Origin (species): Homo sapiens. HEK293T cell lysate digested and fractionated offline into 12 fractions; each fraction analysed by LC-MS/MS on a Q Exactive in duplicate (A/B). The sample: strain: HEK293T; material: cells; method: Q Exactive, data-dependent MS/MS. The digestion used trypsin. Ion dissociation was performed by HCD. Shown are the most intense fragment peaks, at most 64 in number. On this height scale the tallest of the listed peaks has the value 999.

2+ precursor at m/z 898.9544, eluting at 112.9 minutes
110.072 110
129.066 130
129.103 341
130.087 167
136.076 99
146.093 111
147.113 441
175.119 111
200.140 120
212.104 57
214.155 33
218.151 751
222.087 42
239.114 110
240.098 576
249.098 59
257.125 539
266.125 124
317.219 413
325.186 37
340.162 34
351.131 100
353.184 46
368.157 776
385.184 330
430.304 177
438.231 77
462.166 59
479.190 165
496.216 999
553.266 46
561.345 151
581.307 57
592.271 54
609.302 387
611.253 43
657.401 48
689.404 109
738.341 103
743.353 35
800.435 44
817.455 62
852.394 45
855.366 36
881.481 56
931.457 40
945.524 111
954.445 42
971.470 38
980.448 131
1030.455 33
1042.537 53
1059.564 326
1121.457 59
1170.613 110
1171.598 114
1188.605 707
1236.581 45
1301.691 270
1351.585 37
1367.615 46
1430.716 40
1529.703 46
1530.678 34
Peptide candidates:
1. [Gln->pyro-Glu]-QQQQIENQQQMLVAK - 99%
Modified residues: cyclisation to pyroglutamate on the N-terminus
Calculated mass: 1795.8887 Da
Precursor mass error: +3.1 ppm
Intensity explained: 81%
Bonds covered: 13 of 14
From protein: Apoptosis-stimulating of p53 protein 1 (PPP1R13B, Q96KQ4)
Residues: 138-152
Taxon: Homo sapiens
Stretches of unproven order: Q1-Q2
Marked peaks:
110.072 110 none
129.066 130 none
129.103 341 y1-H2O
130.087 167 y1-NH3
136.076 99 none
146.093 111 none
147.113 441 y1
175.119 111 none
200.140 120 y2-H2O
212.104 57 a2
214.155 33 none
218.151 751 y2
222.087 42 b2-H2O
239.114 110 none
240.098 576 b2
249.098 59 none
257.125 539 int. QQ
266.125 124 none
317.219 413 y3
325.186 37 none
340.162 34 a3
351.131 100 b3-NH3
353.184 46 none
368.157 776 b3
385.184 330 int. QQQ
430.304 177 y4
438.231 77 none
462.166 59 none
479.190 165 b4-NH3
496.216 999 b4
553.266 46 none
561.345 151 y5
581.307 57 a5
592.271 54 b5-NH3
609.302 387 b5
611.253 43 none
657.401 48 none
689.404 109 y6
738.341 103 b6
743.353 35 none
800.435 44 y7-NH3
817.455 62 y7
852.394 45 b7
855.366 36 none
881.481 56 none
931.457 40 none
945.524 111 y8
954.445 42 none
971.470 38 none
980.448 131 b8
1030.455 33 none
1042.537 53 y9-NH3
1059.564 326 y9
1121.457 59 none
1170.613 110 none
1171.598 114 none
1188.605 707 y10
1236.581 45 none
1301.691 270 y11
1351.585 37 none
1367.615 46 b11
1430.716 40 none
1529.703 46 none
1530.678 34 none